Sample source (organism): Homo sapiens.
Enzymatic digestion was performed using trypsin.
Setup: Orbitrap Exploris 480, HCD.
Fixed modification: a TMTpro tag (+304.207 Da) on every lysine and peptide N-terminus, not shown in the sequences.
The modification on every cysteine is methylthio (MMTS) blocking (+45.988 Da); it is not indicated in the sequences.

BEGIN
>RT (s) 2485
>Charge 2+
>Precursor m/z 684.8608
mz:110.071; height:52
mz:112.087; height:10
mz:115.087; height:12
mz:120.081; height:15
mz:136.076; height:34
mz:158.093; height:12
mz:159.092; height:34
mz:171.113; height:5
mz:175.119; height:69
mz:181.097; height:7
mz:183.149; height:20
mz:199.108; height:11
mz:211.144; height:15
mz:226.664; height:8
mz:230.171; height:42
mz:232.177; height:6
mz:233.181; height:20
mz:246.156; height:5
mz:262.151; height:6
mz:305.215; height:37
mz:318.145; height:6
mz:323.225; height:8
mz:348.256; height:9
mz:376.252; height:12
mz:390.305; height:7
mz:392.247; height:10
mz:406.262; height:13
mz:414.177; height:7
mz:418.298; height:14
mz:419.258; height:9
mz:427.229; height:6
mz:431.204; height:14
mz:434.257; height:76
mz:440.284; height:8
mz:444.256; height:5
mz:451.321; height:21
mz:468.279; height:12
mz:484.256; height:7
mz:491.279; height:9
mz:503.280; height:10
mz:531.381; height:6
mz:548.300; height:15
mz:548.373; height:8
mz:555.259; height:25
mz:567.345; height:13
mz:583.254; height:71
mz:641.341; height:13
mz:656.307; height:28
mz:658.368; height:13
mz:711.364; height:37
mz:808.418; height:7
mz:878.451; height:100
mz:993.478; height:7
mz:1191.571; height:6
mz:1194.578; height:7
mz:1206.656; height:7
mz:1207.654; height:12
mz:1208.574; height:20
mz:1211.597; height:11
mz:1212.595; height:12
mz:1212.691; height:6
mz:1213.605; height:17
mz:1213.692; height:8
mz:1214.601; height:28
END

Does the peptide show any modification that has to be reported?
No, there is none to report.

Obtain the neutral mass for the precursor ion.
A neutral mass of 1367.707 Da follows from (m/z − 1.00728) × 2.

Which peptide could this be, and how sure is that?
ADGYPIWSR
Chance of being right: 99%

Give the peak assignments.
175.119 → y(1)+
262.151 → y(2)+
658.368 → y(5)+
878.451 → y(7)+
993.478 → y(8)+
376.252 → b(1)+
491.279 → b(2)+
548.300 → b(3)+
711.364 → b(4)+
808.418 → b(5)+
158.093 → y(1)-NH3+
431.204 → y(3)-NH3+
641.341 → y(5)-NH3+
348.256 → a(1)+
318.145 → GYP internal
484.256 → PIWS internal
112.087 → R-NH3 immonium
136.076 → Y immonium
159.092 → W immonium
305.215 → intact tag

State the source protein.
Telomeric repeat-binding factor 2-interacting protein 1 (TERF2IP, Q9NYB0), residues 356 to 364.

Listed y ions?
y1, y2, y5, y7 and y8.

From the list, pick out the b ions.
b1, b2, b3, b4 and b5.